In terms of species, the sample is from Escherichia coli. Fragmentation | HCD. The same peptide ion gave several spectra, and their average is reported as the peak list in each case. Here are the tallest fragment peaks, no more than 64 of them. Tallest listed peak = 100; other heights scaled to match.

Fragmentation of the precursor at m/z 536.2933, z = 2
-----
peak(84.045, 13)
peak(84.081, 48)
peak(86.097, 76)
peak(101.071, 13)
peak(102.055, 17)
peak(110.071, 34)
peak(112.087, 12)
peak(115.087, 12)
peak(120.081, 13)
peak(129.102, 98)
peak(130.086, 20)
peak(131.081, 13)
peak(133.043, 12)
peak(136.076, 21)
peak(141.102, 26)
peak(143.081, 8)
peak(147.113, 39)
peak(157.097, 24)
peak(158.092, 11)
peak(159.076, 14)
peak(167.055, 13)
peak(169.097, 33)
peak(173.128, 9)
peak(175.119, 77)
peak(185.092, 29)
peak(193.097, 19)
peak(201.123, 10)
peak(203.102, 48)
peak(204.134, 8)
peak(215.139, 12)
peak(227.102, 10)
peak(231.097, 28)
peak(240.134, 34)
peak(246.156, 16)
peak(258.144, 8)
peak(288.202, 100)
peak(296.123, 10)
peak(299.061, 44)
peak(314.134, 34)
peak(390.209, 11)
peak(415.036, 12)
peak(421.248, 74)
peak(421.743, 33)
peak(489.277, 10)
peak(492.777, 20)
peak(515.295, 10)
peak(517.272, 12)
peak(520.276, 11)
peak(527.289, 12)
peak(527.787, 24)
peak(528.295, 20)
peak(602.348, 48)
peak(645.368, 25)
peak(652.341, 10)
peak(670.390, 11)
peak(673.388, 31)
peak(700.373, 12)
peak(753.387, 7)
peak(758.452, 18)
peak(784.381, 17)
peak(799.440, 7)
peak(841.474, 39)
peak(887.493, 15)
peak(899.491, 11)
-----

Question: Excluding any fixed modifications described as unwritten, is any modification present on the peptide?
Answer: The answer is no.

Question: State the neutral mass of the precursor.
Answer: First m/z − 1.00728, then × 2: 1070.572 Da.

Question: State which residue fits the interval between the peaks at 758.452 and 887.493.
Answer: That is a gap of 129.041, so it matches glutamate (E) (residue mass 129.043).

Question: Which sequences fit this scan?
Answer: SPEIKNDIR (confidence 99%)

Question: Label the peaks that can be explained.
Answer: 175.119 (y1) | 288.202 (y2) | 517.272 (y4) | 645.368 (y5) | 758.452 (y6) | 887.493 (y7) | 492.777 (y8^2+) | 185.092 (b2) | 314.134 (b3) | 784.381 (b7) | 158.092 (y1-NH3) | 296.123 (b3-H2O) | 157.097 (a2) | 527.289 (parent-H2O^2+) | 84.045 (immonium E-H2O) | 84.081 (immonium K-NH3) | 86.097 (immonium L/I) | 102.055 (immonium E) | 112.087 (immonium R-NH3)

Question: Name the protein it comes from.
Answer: CDP-diacylglycerol--serine O-phosphatidyltransferase PssA (pssA, P23830), residues 208 to 216.